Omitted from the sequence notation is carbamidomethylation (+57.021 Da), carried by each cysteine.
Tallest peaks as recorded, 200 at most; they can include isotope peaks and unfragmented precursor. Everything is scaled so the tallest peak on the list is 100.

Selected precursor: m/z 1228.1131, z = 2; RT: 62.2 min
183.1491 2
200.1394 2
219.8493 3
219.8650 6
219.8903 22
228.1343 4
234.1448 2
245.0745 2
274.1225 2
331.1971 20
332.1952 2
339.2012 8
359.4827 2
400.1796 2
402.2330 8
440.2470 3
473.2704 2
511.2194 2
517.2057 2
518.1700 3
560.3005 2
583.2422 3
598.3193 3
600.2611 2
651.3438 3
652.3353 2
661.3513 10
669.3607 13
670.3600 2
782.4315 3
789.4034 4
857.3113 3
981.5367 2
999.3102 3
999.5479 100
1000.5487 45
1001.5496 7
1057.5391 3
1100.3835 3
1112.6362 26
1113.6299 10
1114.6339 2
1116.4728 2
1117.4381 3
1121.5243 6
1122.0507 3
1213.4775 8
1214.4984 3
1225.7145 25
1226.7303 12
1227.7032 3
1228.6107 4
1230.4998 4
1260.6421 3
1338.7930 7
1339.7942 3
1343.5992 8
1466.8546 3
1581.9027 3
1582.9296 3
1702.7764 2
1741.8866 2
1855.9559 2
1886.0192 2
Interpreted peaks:
234.1448	y2 +SK
331.1971	y3 +P
402.2330	y4 +A
473.2704	y5 +A
560.3005	y6 +S
661.3513	y7 +T
789.4034	y8 +Q
999.5479	y10 +PL
1112.6362	y11 +I
1225.7145	y12 +I
1338.7930	y13 +I
1466.8546	y14 +Q
1581.9027	y15 +D
1741.8866	y16 +C
1855.9559	y17 +N
228.1343	b2 +NL
400.1796	b4 +GD
600.2611	b6 +EA
1117.4381	b10
1230.4998	b11 +I
1343.5992	b12 +I
981.5367	y10-H2O
782.4315	y15-H2O 2+
511.2194	b5-H2O
583.2422	b6-NH3
857.3113	b8-NH3
1100.3835	b10-NH3
1213.4775	b11-NH3
200.1394	a2
245.0745	int(DE)
339.2012	int(PLQ)
440.2470	int(PLQT)
517.2057	int(CDQI)
598.3193	int(PLQTSA)
1000.5487	y10 iso1
1001.5496	y10 iso2
1113.6299	y11 iso1
1114.6339	y11 iso2
1339.7942	y13 iso1
Rank 1: NLGDEANCDQIIIPLQTSAAPSK
Confidence: almost certain
Alternatives: n/a
Mods: only the fixed ones
Monoisotopic mass: 2454.2061 Da
Precursor mass error: +2.3 ppm
Intensity explained: 76%
Order not fixed by the main ion series: N1-L2, G3-D4, E5-A6, P14-L15, S22-K23

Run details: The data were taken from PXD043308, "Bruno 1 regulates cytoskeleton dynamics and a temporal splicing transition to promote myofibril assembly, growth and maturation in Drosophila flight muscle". The sample was taken from Drosophila melanogaster. Sample conditions: material: flight muscle. Protein cleavage by trypsin. MS/MS on Q Exactive HF, fragmentation by HCD.